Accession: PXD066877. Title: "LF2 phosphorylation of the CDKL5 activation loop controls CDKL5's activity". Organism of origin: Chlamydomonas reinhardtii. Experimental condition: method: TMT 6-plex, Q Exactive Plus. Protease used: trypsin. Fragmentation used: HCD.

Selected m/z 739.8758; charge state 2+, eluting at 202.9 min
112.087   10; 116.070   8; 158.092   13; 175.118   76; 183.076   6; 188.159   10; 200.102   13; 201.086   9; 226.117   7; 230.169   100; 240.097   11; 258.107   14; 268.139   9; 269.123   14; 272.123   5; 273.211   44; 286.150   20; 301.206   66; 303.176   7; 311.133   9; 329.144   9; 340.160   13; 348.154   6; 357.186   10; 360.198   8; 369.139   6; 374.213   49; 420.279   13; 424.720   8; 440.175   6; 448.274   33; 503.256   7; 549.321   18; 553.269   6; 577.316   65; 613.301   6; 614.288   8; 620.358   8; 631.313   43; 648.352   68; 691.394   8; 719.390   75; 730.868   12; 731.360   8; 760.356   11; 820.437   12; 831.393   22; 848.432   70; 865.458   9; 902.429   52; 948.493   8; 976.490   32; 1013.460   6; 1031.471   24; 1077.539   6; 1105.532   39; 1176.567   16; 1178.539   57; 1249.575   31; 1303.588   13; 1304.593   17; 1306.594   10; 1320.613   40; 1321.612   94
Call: [TMT6plex]-AFEAAEQEAQR
Estimated confidence: firm
Elemental formula: C60[13C]4H100N17[15N]O22
Theoretical neutral mass: 1477.7364 Da
Share of listed intensity explained: 80%
Bond coverage: 10 of 10
Source protein: Flagellar associated protein (CHLRE_05g238280v5, A0A2K3DSZ7)
Precursor neutral mass: 1477.737 Da
Residues the ladder does not order: none
Identified fragments:
112.09  Imm-R-NH3
158.09  y1-NH3
175.12  y1
183.08  internal-EA-H2O
200.10  internal-AQ
201.09  internal-EA
230.17  cleaved tag
240.10  internal-EQ-H2O
258.11  internal-EQ
272.12  internal-EAA
273.21  a1
286.15  y2-NH3
301.21  b1
303.18  y2
311.13  internal-AEQ-H2O
329.14  internal-AEQ
348.15  internal-FEA
357.19  y3-NH3
374.21  y3
420.28  a2
448.27  b2
503.26  y4
549.32  a3
577.32  b3
613.30  y5-H2O
614.29  y5-NH3
620.36  a4
631.31  y5
648.35  b4
691.39  a5
719.39  b5
730.87  parent-H2O²⁺
731.36  parent-NH3²⁺
760.36  y6
820.44  a6
831.39  y7
848.43  b6
902.43  y8
948.49  a7
976.49  b7
1013.46  y9-H2O
1031.47  y9
1077.54  a8
1105.53  b8
1176.57  b9
1178.54  y10